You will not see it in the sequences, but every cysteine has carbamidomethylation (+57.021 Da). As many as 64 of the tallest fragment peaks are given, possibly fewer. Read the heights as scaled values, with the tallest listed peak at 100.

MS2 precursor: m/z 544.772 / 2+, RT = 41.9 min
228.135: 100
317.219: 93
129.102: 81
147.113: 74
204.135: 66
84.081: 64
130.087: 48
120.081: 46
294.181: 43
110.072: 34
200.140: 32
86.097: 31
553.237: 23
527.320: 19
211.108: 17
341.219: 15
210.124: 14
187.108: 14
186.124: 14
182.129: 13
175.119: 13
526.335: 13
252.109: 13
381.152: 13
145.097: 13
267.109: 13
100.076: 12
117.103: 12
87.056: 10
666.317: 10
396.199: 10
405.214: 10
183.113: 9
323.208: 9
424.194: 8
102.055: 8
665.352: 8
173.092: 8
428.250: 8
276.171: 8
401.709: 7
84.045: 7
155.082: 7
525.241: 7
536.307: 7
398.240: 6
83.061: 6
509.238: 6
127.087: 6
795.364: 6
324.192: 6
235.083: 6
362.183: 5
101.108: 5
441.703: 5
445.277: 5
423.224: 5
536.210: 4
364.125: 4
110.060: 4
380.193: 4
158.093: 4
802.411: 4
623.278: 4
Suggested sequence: ATNHEIEFK [very high]
Modified residues: none; Molecular formula: C48H73N13O16; Calculated monoisotopic mass: 1087.5298 Da; Share of listed intensity explained: 53%; Neutral mass: 1087.529 Da
Assigned peaks:
129.10  y1-H2O
147.11  y1
84.08  imm(K-NH3)
130.09  y1-NH3
120.08  imm(F)
294.18  y2
110.07  imm(H)
86.10  imm(L/I)
553.24  b5
381.15  internal NHE
145.10  a2
87.06  imm(N)
666.32  b6
396.20  a4
405.21  y3-H2O
424.19  b4
102.06  imm(E)
665.35  y5
173.09  b2
276.17  y2-H2O
401.71  y6^2
84.05  imm(E-H2O)
155.08  b2-H2O
525.24  a5
536.31  y4
509.24  internal HEIE
795.36  b7
362.18  internal HEI-H2O
101.11  imm(K)
423.22  y3
536.21  b5-NH3
380.19  internal HEI
802.41  y6

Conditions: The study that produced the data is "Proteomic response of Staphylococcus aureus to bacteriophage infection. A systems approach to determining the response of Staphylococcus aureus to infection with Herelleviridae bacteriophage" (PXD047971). The sample was sourced from Staphylococcus aureus. Recorded for this sample: strain: SA191REV (sequence type 239); material: cells; medium: LB. Enzyme: trypsin. Which instrument? Q Exactive HF.